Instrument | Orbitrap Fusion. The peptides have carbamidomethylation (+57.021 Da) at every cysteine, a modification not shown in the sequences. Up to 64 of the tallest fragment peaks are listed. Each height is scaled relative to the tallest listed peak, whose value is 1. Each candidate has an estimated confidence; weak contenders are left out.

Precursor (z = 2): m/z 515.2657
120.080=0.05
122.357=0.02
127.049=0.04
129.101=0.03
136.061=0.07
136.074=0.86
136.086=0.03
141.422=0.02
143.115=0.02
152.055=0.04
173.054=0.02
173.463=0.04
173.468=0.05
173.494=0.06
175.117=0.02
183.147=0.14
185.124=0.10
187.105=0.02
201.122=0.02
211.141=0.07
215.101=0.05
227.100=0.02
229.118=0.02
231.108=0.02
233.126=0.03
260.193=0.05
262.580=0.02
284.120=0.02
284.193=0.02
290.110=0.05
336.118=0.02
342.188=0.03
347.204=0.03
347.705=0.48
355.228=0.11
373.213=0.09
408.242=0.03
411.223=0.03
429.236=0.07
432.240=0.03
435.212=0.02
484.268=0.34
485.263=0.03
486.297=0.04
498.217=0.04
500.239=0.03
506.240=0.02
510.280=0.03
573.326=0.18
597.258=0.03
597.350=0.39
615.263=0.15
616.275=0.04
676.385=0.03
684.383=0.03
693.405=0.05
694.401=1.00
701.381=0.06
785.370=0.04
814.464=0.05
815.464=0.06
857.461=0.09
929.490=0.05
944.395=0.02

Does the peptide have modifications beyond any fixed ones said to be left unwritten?
Yes, the peptide has a heavy SILAC label on R9.

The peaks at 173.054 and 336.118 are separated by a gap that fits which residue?
The gap amounts to 163.064; the matching residue is tyrosine (Y) at residue mass 163.063.

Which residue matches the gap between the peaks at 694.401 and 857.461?
The interval measures 163.060 and matches tyrosine (Y), residue mass 163.063.

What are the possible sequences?
#1 GDYPLEAVR[+10.0083] (firm, 99%)

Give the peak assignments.
Y immonium at 136.074, b2+ at 173.054, int PL-CO at 183.147, y1+ at 185.124, int PL at 211.141, y2+ at 284.193, b3+ at 336.118, y6++ at 347.705, y3+ at 355.228, int PLEA at 411.223, y7++ at 429.236, y4+ at 484.268, y4+ 13C at 485.263, int PLEAV at 510.280, y5+ at 597.350, y6-H2O+ at 676.385, y6+ at 694.401, y7+ at 857.461